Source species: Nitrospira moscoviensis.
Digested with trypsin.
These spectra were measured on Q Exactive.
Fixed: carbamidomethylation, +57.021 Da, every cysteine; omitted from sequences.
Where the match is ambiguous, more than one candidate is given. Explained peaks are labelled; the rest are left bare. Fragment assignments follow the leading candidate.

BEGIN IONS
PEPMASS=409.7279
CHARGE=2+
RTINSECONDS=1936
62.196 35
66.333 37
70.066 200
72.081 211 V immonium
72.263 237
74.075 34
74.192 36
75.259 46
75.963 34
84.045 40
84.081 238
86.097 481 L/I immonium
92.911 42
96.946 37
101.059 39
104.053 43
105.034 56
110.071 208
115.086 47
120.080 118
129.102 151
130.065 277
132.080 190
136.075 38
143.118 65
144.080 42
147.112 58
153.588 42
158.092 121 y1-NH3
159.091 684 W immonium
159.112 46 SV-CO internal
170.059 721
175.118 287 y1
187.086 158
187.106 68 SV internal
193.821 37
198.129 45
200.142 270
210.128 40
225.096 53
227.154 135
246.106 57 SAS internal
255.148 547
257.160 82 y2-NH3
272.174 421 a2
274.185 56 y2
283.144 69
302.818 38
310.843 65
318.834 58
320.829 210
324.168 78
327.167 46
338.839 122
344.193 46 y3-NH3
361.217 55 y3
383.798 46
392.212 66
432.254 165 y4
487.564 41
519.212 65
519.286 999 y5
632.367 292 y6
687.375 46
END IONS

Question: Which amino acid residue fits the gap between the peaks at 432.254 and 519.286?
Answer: Difference 87.032, in line with serine (S) (residue mass 87.032).

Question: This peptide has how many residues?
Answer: Number of residues: 7.

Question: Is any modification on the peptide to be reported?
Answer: No, nothing to report.

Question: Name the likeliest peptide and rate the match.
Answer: WLSASVR (0.99)

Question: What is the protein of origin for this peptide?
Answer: Putative Na+/H+ antiporter (NITMOv2_2038, A0A0K2GBY3), residues 331 to 337.

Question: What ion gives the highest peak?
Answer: Peak at m/z 519.286, assigned y5: the last 5 residues (SASVR), charge 1+.

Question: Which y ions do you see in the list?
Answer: y1, y2, y3, y4, y5 and y6.